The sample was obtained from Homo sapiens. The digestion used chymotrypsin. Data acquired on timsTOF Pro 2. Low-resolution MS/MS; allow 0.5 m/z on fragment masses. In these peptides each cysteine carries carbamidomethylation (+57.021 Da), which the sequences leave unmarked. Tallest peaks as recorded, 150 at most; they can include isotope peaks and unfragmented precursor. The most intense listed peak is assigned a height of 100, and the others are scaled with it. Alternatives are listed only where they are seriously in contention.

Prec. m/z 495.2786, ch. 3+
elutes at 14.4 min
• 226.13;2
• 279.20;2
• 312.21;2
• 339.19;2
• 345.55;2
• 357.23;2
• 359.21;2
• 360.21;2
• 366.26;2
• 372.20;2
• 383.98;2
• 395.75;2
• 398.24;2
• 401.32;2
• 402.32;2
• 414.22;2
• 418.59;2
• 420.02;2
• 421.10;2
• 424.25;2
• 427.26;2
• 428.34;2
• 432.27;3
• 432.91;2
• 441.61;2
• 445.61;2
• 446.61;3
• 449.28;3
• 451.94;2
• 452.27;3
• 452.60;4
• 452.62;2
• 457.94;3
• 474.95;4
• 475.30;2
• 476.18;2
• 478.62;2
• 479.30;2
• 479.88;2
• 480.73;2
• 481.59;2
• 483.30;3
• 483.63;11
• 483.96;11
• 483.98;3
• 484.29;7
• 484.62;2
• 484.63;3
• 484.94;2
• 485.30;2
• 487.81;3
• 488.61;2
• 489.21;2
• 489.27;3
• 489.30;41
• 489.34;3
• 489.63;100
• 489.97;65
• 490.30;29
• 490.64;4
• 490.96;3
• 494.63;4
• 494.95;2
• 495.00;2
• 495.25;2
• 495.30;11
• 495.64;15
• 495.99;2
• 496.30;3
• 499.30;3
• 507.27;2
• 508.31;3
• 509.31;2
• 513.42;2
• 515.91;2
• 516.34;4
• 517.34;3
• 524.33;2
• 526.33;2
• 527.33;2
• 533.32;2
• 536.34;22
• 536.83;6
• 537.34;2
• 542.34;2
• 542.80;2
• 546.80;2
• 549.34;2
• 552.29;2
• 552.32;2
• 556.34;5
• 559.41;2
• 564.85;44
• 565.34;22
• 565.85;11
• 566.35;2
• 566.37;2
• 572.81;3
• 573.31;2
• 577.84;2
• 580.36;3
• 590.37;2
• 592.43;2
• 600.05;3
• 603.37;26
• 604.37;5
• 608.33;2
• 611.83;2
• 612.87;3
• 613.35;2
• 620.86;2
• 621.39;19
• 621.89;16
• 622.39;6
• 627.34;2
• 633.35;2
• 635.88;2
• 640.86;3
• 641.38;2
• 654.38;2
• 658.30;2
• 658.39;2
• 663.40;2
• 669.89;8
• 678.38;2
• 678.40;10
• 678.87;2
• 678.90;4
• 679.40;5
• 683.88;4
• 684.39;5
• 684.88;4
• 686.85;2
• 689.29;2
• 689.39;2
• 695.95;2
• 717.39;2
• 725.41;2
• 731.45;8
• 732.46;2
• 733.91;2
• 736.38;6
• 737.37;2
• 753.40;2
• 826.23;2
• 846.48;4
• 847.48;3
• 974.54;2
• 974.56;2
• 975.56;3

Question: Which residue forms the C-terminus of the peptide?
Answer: L/I = leucine or isoleucine.

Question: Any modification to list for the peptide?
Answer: None to report.

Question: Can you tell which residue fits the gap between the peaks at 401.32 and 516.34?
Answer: Observed 115.02, residue mass 115.03, matched to aspartate (D).

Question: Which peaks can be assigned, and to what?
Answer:
| m/z | ion |
|---|---|
| 489.63 | p-H2O+++ |
| 564.85 | y10++ |
| 603.37 | y5+ |
| 536.34 | y9++ |
| 621.39 | y11++ |
| 678.40 | y12++ |
| 731.45 | y6+ |
| 604.37 | y5+ isotope |
| 846.48 | y7+ |
| 516.34 | y4+ |
| 732.46 | y6+ isotope |
| 401.32 | y3+ |
| 974.54 | y8+ |

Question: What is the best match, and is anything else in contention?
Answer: QNLGPKDKSDRLL
P(correct): 99%

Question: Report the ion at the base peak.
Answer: The peak at m/z 489.63 is the ion p-H2O+++, which here means the whole peptide after loss of water.

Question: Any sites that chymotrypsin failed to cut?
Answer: The enzyme failed to cut after L3 and L12, giving a count of 2.